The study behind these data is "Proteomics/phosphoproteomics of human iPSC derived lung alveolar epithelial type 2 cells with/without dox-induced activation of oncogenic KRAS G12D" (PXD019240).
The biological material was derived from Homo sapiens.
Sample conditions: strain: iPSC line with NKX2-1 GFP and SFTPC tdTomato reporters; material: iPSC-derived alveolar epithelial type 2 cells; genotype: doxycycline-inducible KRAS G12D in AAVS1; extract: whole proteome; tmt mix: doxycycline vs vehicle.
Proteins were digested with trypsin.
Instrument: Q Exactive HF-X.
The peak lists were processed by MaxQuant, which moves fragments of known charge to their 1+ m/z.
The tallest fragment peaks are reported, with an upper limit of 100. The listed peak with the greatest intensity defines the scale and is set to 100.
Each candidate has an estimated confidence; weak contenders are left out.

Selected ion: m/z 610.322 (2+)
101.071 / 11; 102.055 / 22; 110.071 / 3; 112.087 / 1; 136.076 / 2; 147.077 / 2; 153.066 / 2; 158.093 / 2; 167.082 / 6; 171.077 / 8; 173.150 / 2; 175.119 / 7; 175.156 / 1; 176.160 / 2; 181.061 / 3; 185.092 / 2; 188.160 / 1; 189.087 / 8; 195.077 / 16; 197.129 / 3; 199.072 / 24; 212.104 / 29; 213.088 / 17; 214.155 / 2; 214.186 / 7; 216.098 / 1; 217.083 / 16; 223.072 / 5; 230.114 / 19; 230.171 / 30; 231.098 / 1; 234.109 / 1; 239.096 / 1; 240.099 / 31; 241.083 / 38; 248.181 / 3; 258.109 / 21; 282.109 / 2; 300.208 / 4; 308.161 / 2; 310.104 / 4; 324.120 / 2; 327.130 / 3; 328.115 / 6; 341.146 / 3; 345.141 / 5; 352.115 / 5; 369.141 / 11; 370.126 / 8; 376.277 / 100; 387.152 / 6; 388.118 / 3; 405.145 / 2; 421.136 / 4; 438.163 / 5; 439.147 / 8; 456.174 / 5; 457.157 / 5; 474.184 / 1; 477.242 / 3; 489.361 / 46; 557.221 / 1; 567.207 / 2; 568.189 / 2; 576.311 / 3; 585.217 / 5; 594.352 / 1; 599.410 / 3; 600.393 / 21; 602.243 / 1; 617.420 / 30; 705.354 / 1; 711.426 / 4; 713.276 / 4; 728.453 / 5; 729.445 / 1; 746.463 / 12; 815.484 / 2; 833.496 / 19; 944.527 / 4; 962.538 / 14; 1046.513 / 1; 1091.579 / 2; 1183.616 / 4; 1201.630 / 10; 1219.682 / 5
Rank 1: QEESEQIK(tmt)
Probability: 99%
Chemical formula: C48[13C]4H87N12[15N]O20; Intensity explained: 71%; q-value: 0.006; Protein match: Keratin, type II cytoskeletal 7 (KRT7, P08729); Protein positions: 89-96; Observed mass: 1218.629 Da; Order not fixed by the main ion series: none
Annotated peaks: 101.071 -> a1, 102.055 -> immonium E, 189.087 -> int ES-CO, 199.072 -> int ES-H2O, 217.083 -> int ES, 230.114 -> a2, 230.171 -> cleaved tag, 240.099 -> b2-H2O, 241.083 -> b2-NH3, 258.109 -> b2, 327.130 -> int SEQ-H2O, 345.141 -> int SEQ, 369.141 -> b3-H2O, 370.126 -> b3-NH3, 376.277 -> y1, 387.152 -> b3, 456.174 -> b4-H2O, 457.157 -> b4-NH3, 474.184 -> b4, 489.361 -> y2, 585.217 -> b5-H2O, 599.410 -> y3-H2O, 600.393 -> y3-NH3, 617.420 -> y3, 713.276 -> b6-H2O, 728.453 -> y4-H2O, 746.463 -> y4, 815.484 -> y5-H2O, 833.496 -> y5, 944.527 -> y6-H2O, 962.538 -> y6, 1091.579 -> y7